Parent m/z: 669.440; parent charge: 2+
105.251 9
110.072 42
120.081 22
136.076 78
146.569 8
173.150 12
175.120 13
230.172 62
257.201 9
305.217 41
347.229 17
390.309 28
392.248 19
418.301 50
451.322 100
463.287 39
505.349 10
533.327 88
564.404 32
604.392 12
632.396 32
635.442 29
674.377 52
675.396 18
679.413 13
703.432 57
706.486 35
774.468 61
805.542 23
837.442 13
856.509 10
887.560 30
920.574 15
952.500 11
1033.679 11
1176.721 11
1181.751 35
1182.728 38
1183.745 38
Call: [TMTpro]-IDVAAIK[TMTpro]
Probability correct: 99%
Other candidates: none close
Formula: C49[13C]14H110N10[15N]4O16
Calculated monoisotopic mass: 1336.8575 Da
Cleavages seen: 6 of 6
Source protein: KRR1 small subunit processome component homolog (Krr1, Q8BGA5)
Organism: Mus musculus
Stretches of unproven order: none
Assigned peaks: 451.322 y1; 564.404 y2; 635.442 y3; 706.486 y4; 805.542 y5; 920.574 y6; 418.301 b1; 533.327 b2; 632.396 b3; 703.432 b4; 774.468 b5; 887.560 b6; 390.309 a1; 604.392 a3; 305.217 intact tag

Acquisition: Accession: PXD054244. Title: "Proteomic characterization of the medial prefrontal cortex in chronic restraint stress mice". The specimen is from Mus musculus. The sample: material: medial prefrontal cortex. The digest was prepared with trypsin. Which instrument? Orbitrap Fusion Lumos.